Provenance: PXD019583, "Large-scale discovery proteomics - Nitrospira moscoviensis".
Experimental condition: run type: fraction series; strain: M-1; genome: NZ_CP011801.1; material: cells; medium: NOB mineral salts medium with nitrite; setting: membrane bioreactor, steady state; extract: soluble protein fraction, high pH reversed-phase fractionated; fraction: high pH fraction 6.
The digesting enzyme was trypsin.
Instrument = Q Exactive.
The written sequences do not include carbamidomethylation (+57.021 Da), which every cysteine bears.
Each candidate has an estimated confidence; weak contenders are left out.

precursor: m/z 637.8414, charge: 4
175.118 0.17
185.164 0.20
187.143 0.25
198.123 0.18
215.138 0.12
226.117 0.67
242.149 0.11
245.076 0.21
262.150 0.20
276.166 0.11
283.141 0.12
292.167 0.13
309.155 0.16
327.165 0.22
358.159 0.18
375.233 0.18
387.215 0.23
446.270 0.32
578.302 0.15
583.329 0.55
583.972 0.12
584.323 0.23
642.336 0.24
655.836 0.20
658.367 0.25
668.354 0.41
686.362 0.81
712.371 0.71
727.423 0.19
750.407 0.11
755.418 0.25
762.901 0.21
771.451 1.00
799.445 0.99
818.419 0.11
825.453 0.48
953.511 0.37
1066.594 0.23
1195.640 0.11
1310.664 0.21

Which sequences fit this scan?
1. MVRPTTIPQTLDELQIEHAISR (confidence 0.99)

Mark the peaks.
{"175.118": "y(1)+", "187.143": "int. TI-CO", "198.123": "int. PQ-CO", "215.138": "int. TI", "226.117": "int. PQ", "242.149": "int. LQ", "245.076": "int. DE", "262.150": "y(2)+", "292.167": "y(5)++", "309.155": "int. PQT-H2O", "327.165": "int. PQT", "358.159": "int. LDE", "375.233": "y(3)+", "387.215": "b(3)+", "446.270": "y(4)+", "583.329": "y(5)+", "583.972": "y(15)+++", "655.836": "y(11)++", "658.367": "a(6)+", "668.354": "b(6)-H2O+", "686.362": "b(6)+", "712.371": "y(6)+", "762.901": "y(13)++", "771.451": "a(7)+", "799.445": "b(7)+", "818.419": "y(14)-NH3++", "825.453": "y(7)+", "953.511": "y(8)+", "1066.594": "y(9)+", "1195.640": "y(10)+", "1310.664": "y(11)+"}

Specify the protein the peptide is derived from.
Methylaspartate mutase (NITMOv2_3302, A0A0K2GFF6), residues 363 to 384.

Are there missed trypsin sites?
None were missed.